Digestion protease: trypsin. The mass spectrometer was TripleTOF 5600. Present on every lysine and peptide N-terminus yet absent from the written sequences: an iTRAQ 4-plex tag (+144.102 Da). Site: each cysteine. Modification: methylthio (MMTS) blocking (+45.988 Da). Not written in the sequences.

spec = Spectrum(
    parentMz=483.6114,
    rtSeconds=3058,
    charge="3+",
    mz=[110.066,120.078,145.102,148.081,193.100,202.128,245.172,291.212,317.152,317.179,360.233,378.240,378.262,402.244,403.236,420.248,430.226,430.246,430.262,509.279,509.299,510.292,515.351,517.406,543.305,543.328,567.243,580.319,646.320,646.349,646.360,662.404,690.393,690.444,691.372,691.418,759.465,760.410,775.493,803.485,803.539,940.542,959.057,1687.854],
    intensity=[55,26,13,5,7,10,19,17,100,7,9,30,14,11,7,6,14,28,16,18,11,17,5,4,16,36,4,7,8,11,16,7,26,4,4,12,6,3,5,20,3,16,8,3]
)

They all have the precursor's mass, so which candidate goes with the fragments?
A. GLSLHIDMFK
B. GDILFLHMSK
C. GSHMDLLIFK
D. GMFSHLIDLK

It's B: GDILFLHMSK. b and y ions matched: 3 for A, 12 for B, 2 for C and 2 for D.

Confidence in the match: confident, 99%
Explained peaks: y1 291.212 | y2 378.240 | y3 509.279 | y4 646.349 | y7^2 510.292 | b1 202.128 | b2 317.152 | b3 430.246 | b4 543.328 | b5 690.393 | b6 803.485 | b7 940.542 | y2-18 360.233 | a3 402.244